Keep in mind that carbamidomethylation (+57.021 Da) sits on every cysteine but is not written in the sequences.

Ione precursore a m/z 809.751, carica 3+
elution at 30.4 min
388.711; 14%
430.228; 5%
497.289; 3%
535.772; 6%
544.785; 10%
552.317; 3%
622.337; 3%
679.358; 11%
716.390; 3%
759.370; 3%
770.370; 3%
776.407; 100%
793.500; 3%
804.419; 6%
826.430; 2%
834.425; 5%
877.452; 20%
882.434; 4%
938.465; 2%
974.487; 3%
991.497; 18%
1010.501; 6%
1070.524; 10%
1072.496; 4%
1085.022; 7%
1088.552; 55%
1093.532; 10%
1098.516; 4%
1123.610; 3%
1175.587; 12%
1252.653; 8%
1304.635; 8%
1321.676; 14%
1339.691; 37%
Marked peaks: 622.337 y5 | 679.358 y6 +G | 776.407 y7 +P | 388.711 y7^2+ | 877.452 y8 +T | 991.497 y9 +N | 1088.552 y10 +P | 544.785 y10^2+ | 1175.587 y11 +S | 1304.635 y12 +E | 938.465 y17^2+ | 1093.532 y19^2+ +FY | 552.317 b4 | 793.500 b6 +KL | 1123.610 b9 +NTD | 1252.653 b10 +E | 1339.691 b11 +S | 826.430 b14^2+ +PNT | 759.370 y7-NH3 | 430.228 y8-H2O^2+ | 974.487 y9-NH3 | 1070.524 y10-H2O | 535.772 y10-H2O^2+ | 1085.022 y19-NH3^2+ | 1321.676 b11-H2O
Call: IKFYKLNTDESPNTPGQYGVR
Chance of being right: 0.99
Mods: none; Chemical formula: C109H167N29O34; Theoretical neutral mass: 2426.2230 Da; Intensity explained: 91%; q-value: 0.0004

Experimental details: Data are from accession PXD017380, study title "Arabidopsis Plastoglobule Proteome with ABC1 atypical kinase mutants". Derived from Arabidopsis thaliana. The sample: strain: Col-0; time: 2.5 weeks growth; medium: soil, 16 hour photoperiod. The protease here was trypsin. What were the spectra measured on? Q Exactive.